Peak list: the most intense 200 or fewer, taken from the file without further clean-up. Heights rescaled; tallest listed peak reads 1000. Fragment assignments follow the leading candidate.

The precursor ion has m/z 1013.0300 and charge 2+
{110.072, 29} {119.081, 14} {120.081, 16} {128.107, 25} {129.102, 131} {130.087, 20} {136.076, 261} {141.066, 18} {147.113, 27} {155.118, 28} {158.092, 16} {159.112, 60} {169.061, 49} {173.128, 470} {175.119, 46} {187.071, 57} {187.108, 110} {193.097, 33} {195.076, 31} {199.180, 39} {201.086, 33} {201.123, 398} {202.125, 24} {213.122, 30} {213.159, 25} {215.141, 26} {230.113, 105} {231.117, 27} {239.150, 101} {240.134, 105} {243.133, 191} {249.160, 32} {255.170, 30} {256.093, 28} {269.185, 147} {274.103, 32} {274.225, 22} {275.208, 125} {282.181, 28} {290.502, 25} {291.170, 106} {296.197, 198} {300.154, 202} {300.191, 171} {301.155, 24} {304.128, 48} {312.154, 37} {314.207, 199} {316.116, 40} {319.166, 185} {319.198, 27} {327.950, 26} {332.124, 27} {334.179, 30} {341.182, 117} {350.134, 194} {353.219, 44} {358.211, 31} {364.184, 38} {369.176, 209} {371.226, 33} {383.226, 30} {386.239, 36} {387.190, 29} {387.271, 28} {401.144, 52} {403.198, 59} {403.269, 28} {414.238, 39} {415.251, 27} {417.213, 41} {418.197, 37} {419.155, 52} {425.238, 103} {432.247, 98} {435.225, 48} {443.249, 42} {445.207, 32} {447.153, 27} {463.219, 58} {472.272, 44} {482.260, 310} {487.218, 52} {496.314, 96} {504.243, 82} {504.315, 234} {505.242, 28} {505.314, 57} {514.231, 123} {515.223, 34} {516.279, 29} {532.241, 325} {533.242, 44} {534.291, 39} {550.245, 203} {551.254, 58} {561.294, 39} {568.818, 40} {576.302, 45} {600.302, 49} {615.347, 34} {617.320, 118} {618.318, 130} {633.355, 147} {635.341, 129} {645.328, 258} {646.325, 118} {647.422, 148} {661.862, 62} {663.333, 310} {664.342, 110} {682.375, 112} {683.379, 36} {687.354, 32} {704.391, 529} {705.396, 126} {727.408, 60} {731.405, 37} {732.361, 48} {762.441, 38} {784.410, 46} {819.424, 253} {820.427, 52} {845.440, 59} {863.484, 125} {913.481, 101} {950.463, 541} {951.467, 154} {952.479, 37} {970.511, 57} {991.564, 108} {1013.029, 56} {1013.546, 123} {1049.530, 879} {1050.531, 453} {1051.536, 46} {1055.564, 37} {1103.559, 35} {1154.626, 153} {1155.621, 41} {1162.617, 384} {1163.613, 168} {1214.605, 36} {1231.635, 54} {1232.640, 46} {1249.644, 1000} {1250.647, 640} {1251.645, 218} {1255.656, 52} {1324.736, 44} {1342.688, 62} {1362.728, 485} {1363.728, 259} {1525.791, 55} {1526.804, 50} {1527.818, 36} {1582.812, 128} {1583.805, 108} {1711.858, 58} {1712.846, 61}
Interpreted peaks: 129.102 (y1-H2O+), 130.087 (y1-NH3+), 136.076 (imm. Y), 147.113 (y1+), 169.061 (internal-EG-H2O), 173.128 (a2+), 187.071 (internal-EG), 201.086 (internal-AE), 201.123 (b2+), 202.125 (b2+ iso1), 213.159 (internal-IV), 215.141 (internal-IE-CO), 230.113 (internal-TQ), 231.117 (internal-VM), 243.133 (internal-IE), 275.208 (y2+), 282.181 (internal-SIV-H2O), 296.197 (b3-H2O+), 300.154 (internal-IEG), 300.191 (internal-SIV), 301.155 (internal-IEG iso1), 314.207 (b3+), 316.116 (internal-DAE), 332.124 (internal-EGY-H2O), 350.134 (internal-EGY), 358.211 (internal-TQK), 364.184 (internal-YIS), 386.239 (y3-NH3+), 403.269 (y3+), 425.238 (b4-H2O+), 443.249 (b4+), 447.153 (internal-MDAE), 463.219 (internal-IEGY), 482.260 (b5-H2O+), 504.315 (y4+), 505.314 (y4+ iso1), 615.347 (y5-H2O+), 633.355 (y5+), 635.341 (a6+), 645.328 (b6-H2O+), 663.333 (b6+), 664.342 (b6+ iso1), 704.391 (y6+), 705.396 (y6+ iso1), 819.424 (y7+), 820.427 (y7+ iso1), 845.440 (b8-H2O+), 950.463 (y8+), 951.467 (y8+ iso1), 952.479 (y8+ iso2), 1013.029 (prec++), 1049.530 (y9+), 1050.531 (y9+ iso1), 1051.536 (y9+ iso2), 1162.617 (y10+), 1163.613 (y10+ iso1), 1231.635 (y11-H2O+), 1232.640 (y11-H2O+ iso1), 1249.644 (y11+), 1250.647 (y11+ iso1), 1251.645 (y11+ iso2), 1362.728 (y12+), 1363.728 (y12+ iso1), 1525.791 (y13+), 1526.804 (y13+ iso1), 1527.818 (y13+ iso2), 1582.812 (y14+), 1583.805 (y14+ iso1), 1711.858 (y15+)
Putative peptide: SLIEGYISIVMDAETQKK
Confidence in the match: almost certain
Next best: none found
Mods: none
Monoisotopic mass: 2024.0500 Da
Matched intensity: 67%
Protein: Cytosolic arginine sensor for mTORC1 subunit 1 (CASTOR1, Q8WTX7)
Residues: 231-248
Organism: Homo sapiens

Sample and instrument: Taxonomy: Homo sapiens. How were the ions fragmented? By HCD.